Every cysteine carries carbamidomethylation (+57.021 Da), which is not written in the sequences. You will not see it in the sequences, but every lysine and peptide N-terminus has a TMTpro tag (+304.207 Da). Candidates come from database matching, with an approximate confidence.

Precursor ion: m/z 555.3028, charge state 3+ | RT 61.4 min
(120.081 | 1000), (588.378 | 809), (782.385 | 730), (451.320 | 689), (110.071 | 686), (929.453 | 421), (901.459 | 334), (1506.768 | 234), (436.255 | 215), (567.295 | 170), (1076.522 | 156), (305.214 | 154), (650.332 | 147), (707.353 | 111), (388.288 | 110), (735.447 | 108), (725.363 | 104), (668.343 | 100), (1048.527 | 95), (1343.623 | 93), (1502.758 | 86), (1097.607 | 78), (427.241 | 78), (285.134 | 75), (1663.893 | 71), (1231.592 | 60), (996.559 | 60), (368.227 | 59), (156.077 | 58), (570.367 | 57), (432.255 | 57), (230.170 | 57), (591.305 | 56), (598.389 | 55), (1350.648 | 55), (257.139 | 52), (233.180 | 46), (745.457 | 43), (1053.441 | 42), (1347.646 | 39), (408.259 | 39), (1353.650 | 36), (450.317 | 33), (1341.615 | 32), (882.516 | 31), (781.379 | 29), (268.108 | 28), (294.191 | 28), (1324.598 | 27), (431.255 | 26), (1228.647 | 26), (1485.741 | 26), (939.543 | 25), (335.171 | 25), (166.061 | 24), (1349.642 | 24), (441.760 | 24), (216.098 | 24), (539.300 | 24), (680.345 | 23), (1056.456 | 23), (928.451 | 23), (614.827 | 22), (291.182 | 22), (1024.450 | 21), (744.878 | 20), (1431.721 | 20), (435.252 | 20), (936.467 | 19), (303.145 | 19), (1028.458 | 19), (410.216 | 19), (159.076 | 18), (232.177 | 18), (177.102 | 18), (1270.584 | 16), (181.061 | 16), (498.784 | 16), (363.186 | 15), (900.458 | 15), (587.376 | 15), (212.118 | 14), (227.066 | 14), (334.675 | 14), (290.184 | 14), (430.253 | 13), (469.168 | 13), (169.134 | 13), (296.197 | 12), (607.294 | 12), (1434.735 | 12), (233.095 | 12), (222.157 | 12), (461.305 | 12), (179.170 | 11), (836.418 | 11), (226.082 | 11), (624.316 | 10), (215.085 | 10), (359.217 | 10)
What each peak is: 451.320 y1 +K, 588.378 y2 +H, 735.447 y3 +F, 368.227 y3^2, 882.516 y4 +F, 441.760 y4^2, 939.543 y5 +G, 996.559 y6 +G, 498.784 y6^2, 1097.607 y7 +T, 1228.647 y8 +M, 614.827 y8^2, 436.255 b1 +M, 567.295 b2 +M, 668.343 b3 +T, 725.363 b4 +G, 782.385 b5 +G, 929.453 b6 +F, 1076.522 b7 +F, 607.294 b8^2 +H, 570.367 y2-H2O, 650.332 b3-H2O, 707.353 b4-H2O, 408.259 a1, 539.300 a2, 901.459 a6, 1048.527 a7, 1663.893 precursor, 159.076 int(TG), 215.085 int(MT-H2O), 216.098 int(TGG), 233.095 int(MT), 257.139 int(FH-CO), 285.134 int(FH), 110.071 imm. H, 120.081 imm. F, 305.214 tag ion
Candidates:
1. MMTGGFFHK (99%)
Modifications: only the fixed ones
Formula: C64[13C]14H120N14[15N]4O17S2
Backbone bonds with an ion: 8 of 8
Organism: Rattus norvegicus
Measured neutral mass: 1662.887 Da

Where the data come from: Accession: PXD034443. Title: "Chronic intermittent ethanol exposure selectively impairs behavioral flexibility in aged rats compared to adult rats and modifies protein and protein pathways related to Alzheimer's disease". The biological source of the sample is Rattus norvegicus. Recorded for this sample: material: hippocampus; time: aged (70 weeks old at start); tmt mix: ethanol gavage and water gavage rats; fraction: 23. Enzyme used for proteolysis: trypsin. Source instrument: Q Exactive HF.